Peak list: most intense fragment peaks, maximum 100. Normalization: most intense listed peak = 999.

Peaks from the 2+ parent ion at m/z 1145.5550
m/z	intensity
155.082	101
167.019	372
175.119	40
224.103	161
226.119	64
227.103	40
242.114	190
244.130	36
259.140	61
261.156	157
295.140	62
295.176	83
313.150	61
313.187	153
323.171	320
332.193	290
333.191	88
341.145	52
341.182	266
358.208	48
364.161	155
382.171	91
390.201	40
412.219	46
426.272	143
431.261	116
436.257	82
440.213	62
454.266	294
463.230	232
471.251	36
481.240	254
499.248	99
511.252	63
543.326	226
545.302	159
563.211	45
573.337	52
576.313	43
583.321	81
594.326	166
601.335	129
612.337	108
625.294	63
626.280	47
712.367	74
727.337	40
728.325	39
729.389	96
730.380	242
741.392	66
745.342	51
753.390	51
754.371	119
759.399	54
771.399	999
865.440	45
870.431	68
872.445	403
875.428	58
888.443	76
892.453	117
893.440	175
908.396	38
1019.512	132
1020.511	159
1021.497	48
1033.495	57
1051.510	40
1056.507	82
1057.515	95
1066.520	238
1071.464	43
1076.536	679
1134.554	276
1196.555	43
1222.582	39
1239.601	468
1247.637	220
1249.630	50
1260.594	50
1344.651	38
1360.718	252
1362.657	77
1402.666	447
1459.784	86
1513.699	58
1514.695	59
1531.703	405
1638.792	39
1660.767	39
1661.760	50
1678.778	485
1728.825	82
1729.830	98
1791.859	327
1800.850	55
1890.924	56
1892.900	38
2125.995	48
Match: SAPGSVLFEYYGFTPENVANK
Confidence in the match: 99%
PTMs: none
Elemental formula: C106H152N24O33
Theoretical neutral mass: 2289.0954 Da
Matched intensity: 65%
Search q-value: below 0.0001
Protein: Transketolase (tkt, O67642)
Residues: 662-682
Ion assignments: 155.08 -> internal-PG, 224.10 -> internal-PGS-H2O, 226.12 -> internal-APG, 227.10 -> internal-PE, 242.11 -> internal-PGS, 244.13 -> y2-NH3, 261.16 -> y2, 295.14 -> b4-H2O, 313.15 -> b4, 332.19 -> y3, 341.15 -> internal-PEN, 341.18 -> internal-PGSV, 382.17 -> b5-H2O, 390.20 -> internal-LFE, 431.26 -> y4, 440.21 -> internal-PENV, 454.27 -> internal-PGSVL, 481.24 -> b6-H2O, 499.25 -> b6, 511.25 -> internal-PENVA, 545.30 -> y5, 594.33 -> b7-H2O, 601.34 -> internal-PGSVLF, 612.34 -> b7, 625.29 -> internal-PENVAN, 741.39 -> b8-H2O, 753.39 -> y7-H2O, 754.37 -> y7-NH3, 759.40 -> b8, 771.40 -> y7, 870.43 -> b9-H2O, 872.45 -> y8, 888.44 -> b9, 1019.51 -> y9, 1020.51 -> y9 isotope, 1033.50 -> b10-H2O, 1051.51 -> b10, 1057.52 -> y19-H2O++, 1066.52 -> y19++, 1076.54 -> y10, 1196.56 -> b11-H2O, 1222.58 -> y11-NH3, 1239.60 -> y11, 1402.67 -> y12, 1513.70 -> y13-H2O, 1514.70 -> y13-H2O isotope, 1531.70 -> y13, 1660.77 -> y14-H2O, 1661.76 -> y14-NH3, 1678.78 -> y14, 1791.86 -> y15, 1890.92 -> y16, 2126.00 -> b20-H2O

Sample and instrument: Sample source (organism): Aquifex aeolicus. Sample details: strain: VF5; material: cells; medium: SME mineral medium with thiosulfate under H2/CO2; time: late exponential phase; extract: total protein extract (5% SDS), S-Trap digestion. Digested with trypsin. Measured on Q Exactive (HCD).